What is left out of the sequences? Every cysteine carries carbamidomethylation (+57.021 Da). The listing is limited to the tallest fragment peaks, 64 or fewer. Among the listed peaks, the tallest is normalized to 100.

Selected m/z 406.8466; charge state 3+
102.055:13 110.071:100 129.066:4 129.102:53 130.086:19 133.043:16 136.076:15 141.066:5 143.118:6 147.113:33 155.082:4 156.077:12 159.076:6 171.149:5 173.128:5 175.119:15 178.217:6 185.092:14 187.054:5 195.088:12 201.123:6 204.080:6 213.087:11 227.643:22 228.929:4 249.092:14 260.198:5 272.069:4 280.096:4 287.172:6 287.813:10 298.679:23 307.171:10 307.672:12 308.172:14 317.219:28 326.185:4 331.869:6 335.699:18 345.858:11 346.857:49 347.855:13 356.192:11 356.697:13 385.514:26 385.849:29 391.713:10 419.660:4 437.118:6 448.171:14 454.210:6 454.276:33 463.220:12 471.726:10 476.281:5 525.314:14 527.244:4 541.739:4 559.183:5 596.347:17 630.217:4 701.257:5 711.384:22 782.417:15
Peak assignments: y1 (147.113) | y2 (260.198) | y3 (317.219) | y4 (454.276) | y4(2+) (227.643) | y5 (525.314) | y6 (596.347) | y6(2+) (298.679) | y7 (711.384) | y7(2+) (356.192) | y8 (782.417) | y8(2+) (391.713) | y9(2+) (471.726) | b3 (437.118) | y1-18 (129.102) | y1-17 (130.086) | y10-18(2+) (527.244) | b2-64 (213.087) | b5-64 (559.183) | b6-64 (630.217) | b7-64 (701.257) | a2 (249.092) | parent-64(3+) (385.514) | internal HG (195.088) | internal HGL (308.172) | immonium E (102.055) | immonium H (110.071) | immonium C(cam) (133.043) | parent-64(3+)+i (385.849)
First choice: M[Oxidation]ECADAAHGLK, probability 0.99
PTMs: oxidation on M1
Molecular formula: C48H79N15O18S2
Calculated mass: 1217.5169 Da
Precursor error: +0.9 ppm
Bond coverage: 9 of 10
Observed mass: 1217.518 Da
Cleavage: one end was not made by the enzyme
Order not fixed by the main ion series: M1-E2

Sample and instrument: Experimental condition: run type: standard; material: synthetic tryptic peptide pool. Instrument = Orbitrap Fusion ETD; fragmentation = HCD. No biological sample was used; the peptides were synthesised.